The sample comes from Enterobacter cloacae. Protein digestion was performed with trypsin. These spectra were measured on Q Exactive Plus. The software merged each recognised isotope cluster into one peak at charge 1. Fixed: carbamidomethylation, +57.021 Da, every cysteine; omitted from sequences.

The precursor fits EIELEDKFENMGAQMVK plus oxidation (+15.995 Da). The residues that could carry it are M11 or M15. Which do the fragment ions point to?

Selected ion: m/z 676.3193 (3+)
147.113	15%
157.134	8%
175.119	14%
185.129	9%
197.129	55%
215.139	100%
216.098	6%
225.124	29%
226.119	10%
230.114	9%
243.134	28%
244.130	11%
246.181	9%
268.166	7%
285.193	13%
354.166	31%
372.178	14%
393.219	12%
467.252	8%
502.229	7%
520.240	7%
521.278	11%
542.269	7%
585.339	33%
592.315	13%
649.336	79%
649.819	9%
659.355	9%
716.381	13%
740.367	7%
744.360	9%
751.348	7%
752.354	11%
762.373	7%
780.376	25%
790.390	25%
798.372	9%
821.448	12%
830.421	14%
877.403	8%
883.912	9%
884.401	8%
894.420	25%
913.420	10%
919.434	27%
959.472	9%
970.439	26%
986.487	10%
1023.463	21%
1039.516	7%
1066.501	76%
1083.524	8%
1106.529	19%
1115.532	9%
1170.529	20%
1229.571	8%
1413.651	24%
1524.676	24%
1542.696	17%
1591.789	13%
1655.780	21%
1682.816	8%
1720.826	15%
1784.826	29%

M15 is the modified position, so the peptide reads EIELEDKFENMGAQM[Oxidation]VK. A fit to y3 at 393.219, y5 at 592.315 and y6 at 649.336 is obtained with M15 and not with M11.

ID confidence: confident
Identified fragments:
* 147.113 = y1
* 215.139 = a2
* 225.124 = b2-H2O
* 243.134 = b2
* 244.130 = internal DK
* 246.181 = y2
* 354.166 = b3-H2O
* 372.178 = b3
* 393.219 = y3
* 467.252 = b4-H2O
* 520.240 = internal EDKF
* 521.278 = y4
* 585.339 = y6-CH4SO
* 592.315 = y5
* 649.336 = y6
* 649.819 = y11^2+
* 716.381 = y7-CH4SO
* 780.376 = y7
* 830.421 = y8-CH4SO
* 883.912 = y15-H2O^2+
* 884.401 = y15-NH3^2+
* 894.420 = y8
* 986.487 = b8-H2O
* 1023.463 = y9
* 1106.529 = y10-CH4SO
* 1115.532 = b9-H2O
* 1170.529 = y10
* 1229.571 = b10-H2O
* 1413.651 = y12
* 1524.676 = y13-H2O
* 1542.696 = y13
* 1591.789 = y14-CH4SO
* 1655.780 = y14
* 1720.826 = y15-CH4SO
* 1784.826 = y15